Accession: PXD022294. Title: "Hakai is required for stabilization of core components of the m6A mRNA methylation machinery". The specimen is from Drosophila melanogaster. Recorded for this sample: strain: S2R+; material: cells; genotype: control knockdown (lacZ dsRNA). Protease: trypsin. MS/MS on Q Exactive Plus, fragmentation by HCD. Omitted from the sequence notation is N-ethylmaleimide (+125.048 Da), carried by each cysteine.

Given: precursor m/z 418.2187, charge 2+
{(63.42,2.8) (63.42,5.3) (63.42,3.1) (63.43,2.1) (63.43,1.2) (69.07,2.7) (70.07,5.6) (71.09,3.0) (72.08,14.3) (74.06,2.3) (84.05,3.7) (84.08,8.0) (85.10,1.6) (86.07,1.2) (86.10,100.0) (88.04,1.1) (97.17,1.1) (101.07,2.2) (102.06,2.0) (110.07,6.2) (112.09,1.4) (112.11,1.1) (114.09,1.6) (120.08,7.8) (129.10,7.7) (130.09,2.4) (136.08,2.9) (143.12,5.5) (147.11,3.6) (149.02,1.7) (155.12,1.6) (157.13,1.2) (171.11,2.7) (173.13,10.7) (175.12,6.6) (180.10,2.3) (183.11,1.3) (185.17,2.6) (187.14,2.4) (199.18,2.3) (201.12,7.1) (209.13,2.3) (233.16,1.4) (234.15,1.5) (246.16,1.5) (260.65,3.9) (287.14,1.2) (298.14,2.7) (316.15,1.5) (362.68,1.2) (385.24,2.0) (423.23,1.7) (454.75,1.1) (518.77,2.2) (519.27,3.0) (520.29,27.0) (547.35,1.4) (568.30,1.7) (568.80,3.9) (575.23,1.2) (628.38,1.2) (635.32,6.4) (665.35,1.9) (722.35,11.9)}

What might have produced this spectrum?
ISDPFTR
Certainty: secure
Could also be: none close

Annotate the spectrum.
70.07 immonium P
74.06 immonium T
86.10 immonium L/I
88.04 immonium D
112.09 immonium R-NH3
120.08 immonium F
173.13 a2
175.12 y1
183.11 b2-H2O
201.12 b2
260.65 y4++
298.14 b3-H2O
316.15 b3
423.23 y3
520.29 y4
635.32 y5
722.35 y6